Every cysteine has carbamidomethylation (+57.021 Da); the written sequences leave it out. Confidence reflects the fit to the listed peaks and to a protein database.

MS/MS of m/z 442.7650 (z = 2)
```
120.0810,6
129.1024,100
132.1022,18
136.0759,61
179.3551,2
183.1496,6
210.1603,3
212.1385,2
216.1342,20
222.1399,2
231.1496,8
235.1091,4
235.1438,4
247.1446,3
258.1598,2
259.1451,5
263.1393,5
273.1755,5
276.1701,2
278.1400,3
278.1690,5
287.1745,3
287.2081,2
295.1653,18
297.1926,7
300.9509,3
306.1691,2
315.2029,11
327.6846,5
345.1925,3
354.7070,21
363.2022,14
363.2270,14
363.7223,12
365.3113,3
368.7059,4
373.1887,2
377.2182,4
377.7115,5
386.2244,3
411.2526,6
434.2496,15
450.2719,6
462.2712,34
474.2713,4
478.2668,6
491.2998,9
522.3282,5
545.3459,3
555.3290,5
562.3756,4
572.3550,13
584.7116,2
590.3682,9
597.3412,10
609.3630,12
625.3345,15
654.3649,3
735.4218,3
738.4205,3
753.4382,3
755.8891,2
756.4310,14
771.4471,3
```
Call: KFSKVYL, near certain
Theoretical neutral mass: 883.5167 Da; Precursor error: -1.5 ppm; Organism: Trichoplusia ni; Peptide ends: one end was not made by the enzyme
Identified fragments:
```
120.0810,6 [immonium F]
129.1024,100 [none]
132.1022,18 [y1]
136.0759,61 [immonium Y]
179.3551,2 [none]
183.1496,6 [none]
210.1603,3 [none]
212.1385,2 [none]
216.1342,20 [none]
222.1399,2 [none]
231.1496,8 [none]
235.1091,4 [none]
235.1438,4 [none]
247.1446,3 [none]
258.1598,2 [b2-H2O]
259.1451,5 [b2-NH3]
263.1393,5 [none]
273.1755,5 [none]
276.1701,2 [b2]
278.1400,3 [none]
278.1690,5 [none]
287.1745,3 [b5-NH3++]
287.2081,2 [none]
295.1653,18 [y2]
297.1926,7 [internal-SKV-H2O]
300.9509,3 [none]
306.1691,2 [none]
315.2029,11 [internal-SKV]
327.6846,5 [none]
345.1925,3 [b3-H2O]
354.7070,21 [none]
363.2022,14 [b3]
363.2270,14 [none]
363.7223,12 [none]
365.3113,3 [none]
368.7059,4 [b6-NH3++]
373.1887,2 [none]
377.2182,4 [b6++]
377.7115,5 [none]
386.2244,3 [none]
411.2526,6 [none]
434.2496,15 [precursor-NH3++]
450.2719,6 [none]
462.2712,34 [internal-FSKV]
474.2713,4 [b4-NH3]
478.2668,6 [internal-SKVY]
491.2998,9 [b4]
522.3282,5 [y4]
545.3459,3 [none]
555.3290,5 [none]
562.3756,4 [a5]
572.3550,13 [b5-H2O]
584.7116,2 [none]
590.3682,9 [b5]
597.3412,10 [none]
609.3630,12 [y5]
625.3345,15 [none]
654.3649,3 [none]
735.4218,3 [b6-H2O]
738.4205,3 [y6-H2O]
753.4382,3 [b6]
755.8891,2 [none]
756.4310,14 [y6]
771.4471,3 [none]
```

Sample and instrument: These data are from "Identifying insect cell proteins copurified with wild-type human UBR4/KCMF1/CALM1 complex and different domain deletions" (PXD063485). The sample was prepared from Trichoplusia ni. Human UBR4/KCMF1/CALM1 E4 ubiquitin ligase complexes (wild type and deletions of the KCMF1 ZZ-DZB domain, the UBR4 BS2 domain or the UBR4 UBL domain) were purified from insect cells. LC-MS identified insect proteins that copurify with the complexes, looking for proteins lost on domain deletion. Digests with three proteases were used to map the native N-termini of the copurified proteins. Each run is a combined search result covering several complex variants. The sample: strain: High Five cells; material: purified recombinant human UBR4/KCMF1/CALM1 complex with copurified insect proteins; extract: HisTrap affinity and size-exclusion purification. Protease used: Asp-N. MS instrument: Orbitrap Exploris 480 | fragmentation: HCD.